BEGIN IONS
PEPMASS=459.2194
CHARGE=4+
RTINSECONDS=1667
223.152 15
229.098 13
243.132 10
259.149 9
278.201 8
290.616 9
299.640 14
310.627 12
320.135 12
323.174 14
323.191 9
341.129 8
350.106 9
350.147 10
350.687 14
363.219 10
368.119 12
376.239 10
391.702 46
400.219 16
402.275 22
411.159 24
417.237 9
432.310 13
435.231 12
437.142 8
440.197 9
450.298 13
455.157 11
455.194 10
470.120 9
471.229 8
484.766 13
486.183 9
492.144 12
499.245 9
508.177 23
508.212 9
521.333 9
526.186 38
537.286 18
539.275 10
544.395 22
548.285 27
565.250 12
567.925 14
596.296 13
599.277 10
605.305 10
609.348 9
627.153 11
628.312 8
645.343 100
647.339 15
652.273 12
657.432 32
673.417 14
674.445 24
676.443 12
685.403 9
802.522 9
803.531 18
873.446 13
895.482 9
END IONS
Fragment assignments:
- y(5), 645.343
- y(6)²⁺, 391.702
- b(5), 526.186
- y(4), 548.285
- b(4), 411.159
- b(5)-H2O, 508.177
- y(3)-NH3, 400.219
- y(5)²⁺, 323.174
- y(11)-H2O²⁺, 596.296
- internal-HDD, 368.119
- y(9)-H2O²⁺, 539.275
- y(11)²⁺, 605.305
- y(7), 895.482
- internal-PMLE, 471.229
- y(5)-NH3, 628.312
Best candidate: ASHDDVGGEALHPMLER [0.90]
Mods: none
Monoisotopic mass: 1832.8475 Da
Error: +0.5 ppm
Bonds covered: 7 of 16
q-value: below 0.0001
From protein: MarR-family transcriptional regulator (CCNA_03210, A0A0H3CE90)
Location: 170-186
Protein's organism: Caulobacter vibrioides
Observed mass: 1832.848 Da
Residues the ladder does not order: A1-D4, G7-A10, M14-R17

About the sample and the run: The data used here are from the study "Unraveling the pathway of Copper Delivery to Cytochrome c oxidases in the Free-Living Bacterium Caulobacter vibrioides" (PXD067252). The sample was taken from Caulobacter vibrioides NA1000. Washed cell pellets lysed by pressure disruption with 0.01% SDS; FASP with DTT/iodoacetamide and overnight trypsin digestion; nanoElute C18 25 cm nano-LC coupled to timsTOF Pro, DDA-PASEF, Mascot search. Sample details: strain: NA1000; material: whole cells. Proteins were digested with trypsin. Instrument | timsTOF Pro.